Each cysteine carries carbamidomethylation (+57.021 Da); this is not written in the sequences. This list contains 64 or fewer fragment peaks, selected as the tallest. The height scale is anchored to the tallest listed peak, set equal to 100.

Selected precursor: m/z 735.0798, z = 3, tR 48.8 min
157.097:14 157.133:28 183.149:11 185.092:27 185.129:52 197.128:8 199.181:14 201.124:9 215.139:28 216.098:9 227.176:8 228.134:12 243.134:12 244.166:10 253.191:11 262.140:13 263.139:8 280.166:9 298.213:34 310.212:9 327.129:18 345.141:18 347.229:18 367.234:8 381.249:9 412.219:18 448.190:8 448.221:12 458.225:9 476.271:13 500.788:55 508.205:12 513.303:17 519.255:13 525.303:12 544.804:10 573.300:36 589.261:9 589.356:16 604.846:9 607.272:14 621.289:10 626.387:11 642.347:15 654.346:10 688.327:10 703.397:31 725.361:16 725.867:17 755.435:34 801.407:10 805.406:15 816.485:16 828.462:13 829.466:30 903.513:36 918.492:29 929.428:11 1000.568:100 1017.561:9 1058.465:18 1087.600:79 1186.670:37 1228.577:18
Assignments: 347.229: y3; 476.271: y4; 589.356: y5; 703.397: y6; 816.485: y7; 903.513: y8; 1000.568: y9; 500.788: y9²⁺; 1087.600: y10; 1186.670: y11; 185.129: b2; 298.213: b3; 626.387: b7; 755.435: b8; 918.492: b9; 1017.561: b10; 157.133: a2; 157.097: internal-SP-CO; 185.092: internal-SP; 199.181: internal-IL-CO; 201.124: internal-LS; 215.139: internal-LE-CO; 216.098: internal-SGA; 227.176: internal-IL; 228.134: internal-LN; 243.134: internal-LE; 263.139: internal-YV; 345.141: internal-SGAQ[Deamidated]; 412.219: internal-PSLN; 458.225: internal-NLET; 525.303: internal-PSLNL; 654.346: internal-PSLNLE
Proposed peptide: IAILSGAQ[Deamidated]YVVSPSLNLETVK
How sure: 0.98
Modifications: deamidation on Q8; Molecular formula: C100H167N23O32; Monoisotopic mass: 2202.2148 Da; Precursor error: +1.3 ppm; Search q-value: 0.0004; Protein match: KHG/KDPG aldolase KdgA (kdgA, L7VID9); Location: 82-102; Species: Thermoclostridium stercorarium; Neutral mass: 2202.218 Da

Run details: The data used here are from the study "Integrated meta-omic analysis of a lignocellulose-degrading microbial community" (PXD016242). Sample details: organism: SEM1b microbial consortium (Ruminiclostridium thermocellum, Coprothermobacter proteolyticus, Methanothermobacter thermautotrophicus and others); material: cells from culture; medium: spruce cellulose medium; time: 13 h. The proteins had been digested by trypsin. MS instrument: Q Exactive | fragmentation: HCD.